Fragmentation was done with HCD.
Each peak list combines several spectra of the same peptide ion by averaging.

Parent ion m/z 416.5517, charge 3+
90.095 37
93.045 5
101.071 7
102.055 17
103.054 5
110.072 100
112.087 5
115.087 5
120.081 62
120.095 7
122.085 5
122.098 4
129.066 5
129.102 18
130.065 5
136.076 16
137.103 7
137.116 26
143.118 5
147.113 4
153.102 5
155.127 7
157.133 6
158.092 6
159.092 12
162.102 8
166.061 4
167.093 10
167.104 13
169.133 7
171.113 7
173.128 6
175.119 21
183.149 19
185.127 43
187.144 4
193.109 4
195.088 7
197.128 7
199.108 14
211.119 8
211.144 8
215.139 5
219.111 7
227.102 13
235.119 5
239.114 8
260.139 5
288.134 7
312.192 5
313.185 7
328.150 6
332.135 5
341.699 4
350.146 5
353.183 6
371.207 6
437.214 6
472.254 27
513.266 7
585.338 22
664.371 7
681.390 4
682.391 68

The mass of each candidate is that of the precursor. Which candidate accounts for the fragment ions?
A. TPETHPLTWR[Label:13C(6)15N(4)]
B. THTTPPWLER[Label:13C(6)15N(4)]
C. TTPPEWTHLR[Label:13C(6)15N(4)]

Select A (TPETHPLTWR[Label:13C(6)15N(4)]). b and y ions matched: 8 for A, 2 for B and 1 for C.

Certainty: 99%
Assigned peaks:
110.072 → immonium H
682.391 → y5
185.127 → y1
472.254 → y3
585.338 → y4
102.055 → immonium E
199.108 → b2
159.092 → immonium W
171.113 → a2
371.207 → y2
328.150 → b3
312.192 → int PLT
341.699 → y5++